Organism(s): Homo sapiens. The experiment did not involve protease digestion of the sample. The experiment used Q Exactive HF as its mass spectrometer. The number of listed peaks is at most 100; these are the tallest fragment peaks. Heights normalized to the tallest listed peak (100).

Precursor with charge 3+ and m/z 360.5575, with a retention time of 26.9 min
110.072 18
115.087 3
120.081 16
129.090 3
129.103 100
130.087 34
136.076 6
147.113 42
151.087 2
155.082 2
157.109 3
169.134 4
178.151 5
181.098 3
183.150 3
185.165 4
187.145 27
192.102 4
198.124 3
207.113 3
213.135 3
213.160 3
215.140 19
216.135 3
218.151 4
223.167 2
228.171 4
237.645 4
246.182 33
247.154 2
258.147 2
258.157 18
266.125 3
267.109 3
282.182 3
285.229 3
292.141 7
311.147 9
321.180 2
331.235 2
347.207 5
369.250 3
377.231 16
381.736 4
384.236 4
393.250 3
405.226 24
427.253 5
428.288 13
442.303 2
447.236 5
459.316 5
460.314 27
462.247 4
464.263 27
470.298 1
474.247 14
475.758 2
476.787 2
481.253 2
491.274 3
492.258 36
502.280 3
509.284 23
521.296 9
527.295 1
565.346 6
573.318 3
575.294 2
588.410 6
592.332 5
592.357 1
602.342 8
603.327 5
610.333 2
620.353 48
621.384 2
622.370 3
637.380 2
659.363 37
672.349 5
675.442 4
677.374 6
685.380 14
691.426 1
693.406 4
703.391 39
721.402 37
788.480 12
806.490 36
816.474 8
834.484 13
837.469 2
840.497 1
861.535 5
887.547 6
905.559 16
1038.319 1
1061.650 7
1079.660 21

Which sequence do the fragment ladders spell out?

For precursor m/z 360.5575 and charge 3+: neutral mass 1078.651 Da.

For the y series, read from the C-terminus and start from water plus a proton (19.018):
y1 147.113: +128.095 = K
y2 246.182: +99.069 = V
y4 460.314: +214.132 = possibly L/I + T (order not shown)
y5 588.410: +128.096 = K
y6 675.442: +87.032 = S
Last y ion to MH+: 404.22 = an open gap

With a proton (1.007) as the starting point, the b ladder from the N-terminus reads:
b2 258.157: +257.150 = possibly E + K, or R + T (order not shown)
b3 405.226: +147.069 = F
b4 492.258: +87.032 = S
b5 620.353: +128.095 = K
b6 721.402: +101.049 = T
b7 834.484: +113.082 = L/I
Last b -> MH+ - H2O (whole peptide): 227.16 = possibly K + V (order not shown)

Putting the steps together: [257.150 Da]FSKTLVK. This is not a full sequence. I and L are not distinguished.

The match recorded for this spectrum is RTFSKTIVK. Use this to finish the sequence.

Gap 257.150 -> RT (257.149)
The whole peptide comes to 1078.650 Da, against 1078.651 measured.

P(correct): 99%
Peak identities: 129.103: y1-18 | 620.353: b5 | 147.113: y1 | 703.391: b6-18 | 721.402: b6 | 492.258: b4 | 806.490: a7 | 130.087: y1-17 | 246.182: y2 | 460.314: y4 | 187.145: internal TI-28 | 464.263: a4 | 405.226: b3 | 1079.660: p | 215.140: internal TI | 258.157: b2 | 377.231: a3 | 120.081: immonium F | 474.247: b4-18 | 834.484: b7 | 816.474: b7-18 | 602.342: b5-18 | 588.410: y5 | 603.327: b5-17 | 228.171: y2-18 | 185.165: internal IV-28 | 675.442: y6 | 693.406: a6 | 216.135: internal SK | 198.124: internal SK-18 | 213.160: internal IV | 442.303: y4-18 | 592.357: a5